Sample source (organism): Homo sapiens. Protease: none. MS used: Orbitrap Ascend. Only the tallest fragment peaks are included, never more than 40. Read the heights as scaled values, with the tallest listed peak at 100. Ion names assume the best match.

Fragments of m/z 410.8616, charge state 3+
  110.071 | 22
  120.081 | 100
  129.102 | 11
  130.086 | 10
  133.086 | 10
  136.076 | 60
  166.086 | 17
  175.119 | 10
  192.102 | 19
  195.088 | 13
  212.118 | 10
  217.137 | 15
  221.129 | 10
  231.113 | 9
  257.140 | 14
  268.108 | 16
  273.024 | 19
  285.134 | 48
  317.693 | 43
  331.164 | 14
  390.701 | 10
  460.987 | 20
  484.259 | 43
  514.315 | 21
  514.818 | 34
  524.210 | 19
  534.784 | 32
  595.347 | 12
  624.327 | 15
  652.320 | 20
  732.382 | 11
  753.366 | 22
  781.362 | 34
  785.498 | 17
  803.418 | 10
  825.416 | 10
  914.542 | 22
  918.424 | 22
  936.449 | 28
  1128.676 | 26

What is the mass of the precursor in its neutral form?
It comes to 1229.563 Da, via (m/z − 1.00728) × 3.

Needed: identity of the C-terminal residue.
It is phenylalanine (F).

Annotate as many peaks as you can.
166.09 y1, 285.13 b2, 331.16 b5(2+), 936.45 b7, 918.42 b7-H2O, 257.14 a2, 110.07 imm. H, 120.08 imm. F, 136.08 imm. Y

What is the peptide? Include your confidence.
FHYGRFQEF (0.99)

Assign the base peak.
The ion observed at m/z 120.081 is imm. F. It represents the immonium ion of phenylalanine.